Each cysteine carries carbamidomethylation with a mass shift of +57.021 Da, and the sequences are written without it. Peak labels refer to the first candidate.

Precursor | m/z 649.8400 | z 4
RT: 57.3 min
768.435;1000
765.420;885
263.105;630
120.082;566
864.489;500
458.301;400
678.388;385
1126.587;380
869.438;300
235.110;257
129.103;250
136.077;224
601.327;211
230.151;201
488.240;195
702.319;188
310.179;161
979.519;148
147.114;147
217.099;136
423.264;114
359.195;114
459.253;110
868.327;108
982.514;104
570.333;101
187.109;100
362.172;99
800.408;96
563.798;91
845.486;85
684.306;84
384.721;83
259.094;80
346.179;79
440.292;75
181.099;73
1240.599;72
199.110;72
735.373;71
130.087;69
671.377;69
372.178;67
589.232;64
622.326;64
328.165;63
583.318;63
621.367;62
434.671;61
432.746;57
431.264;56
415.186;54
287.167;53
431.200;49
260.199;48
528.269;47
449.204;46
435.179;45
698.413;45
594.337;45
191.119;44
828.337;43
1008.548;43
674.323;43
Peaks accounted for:
147.114  y1
260.199  y2
458.301  y4
621.367  y5
678.388  y6
765.420  y7
864.489  y8
432.746  y8++
979.519  y9
1126.587  y10
563.798  y10++
129.103  y1-H2O
130.087  y1-NH3
440.292  y4-H2O
199.110  b4-NH3++
869.438  b9-H2O
187.109  int(VS)
235.110  int(FD-CO)
263.105  int(FD)
362.172  int(FDV)
449.204  int(FDVS)
120.082  immonium F
136.077  immonium Y
Plausible peptides:
- AKVDATAETDLAKRFDVSGYPTLK, probability 90%
Modified residues: none; Molecular formula: C115H186N30O38; Mass error: -9.1 ppm; Protein: Protein disulfide-isomerase A4 (PDIA4, P13667); Residues: 233-256; Order not fixed by the main ion series: A1-R14, P21-T22

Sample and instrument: Sample organism: Homo sapiens. The fragmentation method was HCD.